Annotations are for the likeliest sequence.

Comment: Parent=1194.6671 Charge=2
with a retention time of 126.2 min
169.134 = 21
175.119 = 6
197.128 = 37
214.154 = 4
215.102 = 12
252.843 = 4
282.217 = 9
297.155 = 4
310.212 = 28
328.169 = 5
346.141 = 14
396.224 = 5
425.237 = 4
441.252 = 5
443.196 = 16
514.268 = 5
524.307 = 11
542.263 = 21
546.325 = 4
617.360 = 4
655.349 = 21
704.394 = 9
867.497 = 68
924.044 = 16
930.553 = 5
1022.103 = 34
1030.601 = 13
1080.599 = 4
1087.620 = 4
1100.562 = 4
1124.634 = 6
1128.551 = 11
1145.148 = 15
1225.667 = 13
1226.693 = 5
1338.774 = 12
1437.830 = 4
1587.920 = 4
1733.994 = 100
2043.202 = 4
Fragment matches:
* 169.13 = internal-PV-CO
* 197.13 = internal-PV
* 215.10 = b2
* 297.16 = internal-PAQ
* 310.21 = internal-PVI
* 328.17 = internal-VMP
* 346.14 = b3
* 396.22 = internal-PAQV
* 441.25 = internal-MPVI
* 443.20 = b4
* 514.27 = a5
* 542.26 = b5
* 546.33 = y5
* 617.36 = y6
* 655.35 = b6
* 704.39 = y7
* 867.50 = y17++
* 924.04 = y18++
* 930.55 = y9
* 1022.10 = y20++
* 1087.62 = y21++
* 1124.63 = y11
* 1225.67 = y12
* 1338.77 = y13
* 1437.83 = y14
* 1733.99 = y17
* 2043.20 = y20
Possible identities:
  DVMPVIPAQVITGHILSAGQLTK [0.99]
Calculated monoisotopic mass: 2387.3247 Da
Precursor error: -2.1 ppm
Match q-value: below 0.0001
Observed mass: 2387.320 Da
Order not shown by the fragments: D1-V2, P7-Q9, G13-H14, G19-K23

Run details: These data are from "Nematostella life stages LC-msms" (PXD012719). This one is from Nematostella vectensis. The digest was prepared with trypsin. Instrument and fragmentation method: Q Exactive, HCD.